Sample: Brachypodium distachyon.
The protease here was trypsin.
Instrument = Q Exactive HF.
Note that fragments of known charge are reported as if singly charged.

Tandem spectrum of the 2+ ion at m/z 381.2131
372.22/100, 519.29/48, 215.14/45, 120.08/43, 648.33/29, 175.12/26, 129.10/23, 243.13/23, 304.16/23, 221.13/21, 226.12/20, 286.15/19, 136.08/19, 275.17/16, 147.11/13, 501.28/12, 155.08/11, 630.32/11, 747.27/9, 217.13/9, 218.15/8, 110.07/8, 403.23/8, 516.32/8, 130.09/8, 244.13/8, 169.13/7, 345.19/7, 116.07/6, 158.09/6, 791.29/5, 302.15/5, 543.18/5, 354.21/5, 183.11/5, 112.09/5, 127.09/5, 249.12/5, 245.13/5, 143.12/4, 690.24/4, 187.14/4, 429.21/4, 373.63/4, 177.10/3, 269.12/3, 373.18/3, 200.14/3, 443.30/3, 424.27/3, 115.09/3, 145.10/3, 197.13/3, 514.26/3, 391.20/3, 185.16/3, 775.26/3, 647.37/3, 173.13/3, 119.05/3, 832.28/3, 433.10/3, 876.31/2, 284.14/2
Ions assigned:
120.08 F immonium
127.09 int. PG-CO
129.10 y1-H2O
130.09 y1-NH3
147.11 y1
155.08 int. PG
200.14 y2-H2O
215.14 a2
217.13 int. FP-CO
218.15 y2
226.12 int. PGA
243.13 b2
245.13 int. FP
275.17 y3
302.15 int. FPG
354.21 y4-H2O
372.22 y4
519.29 y5
630.32 y6-H2O
648.33 y6
Likeliest peptide: IEFPGAK - 99%
Formula: C36H56N8O10
Theoretical neutral mass: 760.4119 Da
Mass error: -0.4 ppm
Matched intensity: 60%
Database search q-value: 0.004
Protein: Salt stress root protein RS1 (LOC100841422, I1HDL9)
Position in protein: 93-99
Protein's organism: Brachypodium distachyon
Order not fixed by the main ion series: none